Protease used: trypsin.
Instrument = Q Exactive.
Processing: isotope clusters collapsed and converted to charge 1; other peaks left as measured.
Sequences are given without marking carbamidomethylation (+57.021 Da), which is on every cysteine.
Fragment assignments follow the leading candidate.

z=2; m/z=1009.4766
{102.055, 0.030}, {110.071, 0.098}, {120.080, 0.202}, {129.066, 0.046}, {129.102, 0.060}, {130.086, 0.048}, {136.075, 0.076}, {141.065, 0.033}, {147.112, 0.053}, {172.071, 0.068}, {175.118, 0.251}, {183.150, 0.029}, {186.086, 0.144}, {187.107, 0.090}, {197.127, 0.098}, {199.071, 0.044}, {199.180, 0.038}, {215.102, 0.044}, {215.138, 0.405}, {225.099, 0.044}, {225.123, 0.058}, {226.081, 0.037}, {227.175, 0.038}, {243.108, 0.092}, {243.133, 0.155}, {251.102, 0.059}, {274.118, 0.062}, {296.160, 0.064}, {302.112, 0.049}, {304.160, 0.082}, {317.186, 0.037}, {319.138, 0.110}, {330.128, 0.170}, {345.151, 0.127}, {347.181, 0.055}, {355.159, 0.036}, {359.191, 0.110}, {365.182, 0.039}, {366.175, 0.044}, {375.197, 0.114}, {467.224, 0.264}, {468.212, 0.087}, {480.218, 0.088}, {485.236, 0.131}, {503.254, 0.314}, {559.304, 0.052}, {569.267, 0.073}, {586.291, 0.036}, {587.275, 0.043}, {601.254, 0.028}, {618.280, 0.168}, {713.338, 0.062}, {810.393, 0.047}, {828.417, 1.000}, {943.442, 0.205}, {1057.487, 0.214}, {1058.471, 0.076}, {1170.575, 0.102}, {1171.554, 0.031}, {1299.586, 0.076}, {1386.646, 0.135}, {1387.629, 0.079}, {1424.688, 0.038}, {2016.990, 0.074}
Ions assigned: {"102.055": "a1", "120.080": "imm F", "172.071": "internal NG", "175.118": "y1", "186.086": "internal AN", "215.138": "a2", "225.123": "b2-H2O", "243.108": "internal ANG", "243.133": "b2", "296.160": "b3-H2O", "304.160": "y2", "319.138": "internal NGF", "375.197": "y3", "467.224": "b5-H2O", "468.212": "b5-NH3", "485.236": "b5", "503.254": "y4", "601.254": "y5-NH3", "618.280": "y5", "828.417": "y7", "943.442": "y8", "1057.487": "y9", "1058.471": "b10-NH3", "1170.575": "y10", "1386.646": "y12"}
ID: EIANGFSELNDPIDQAER [uncertain]; alternatively ELANGFSELNDPIDQAER [outside chance]
These differ only by I and L, which have the same mass.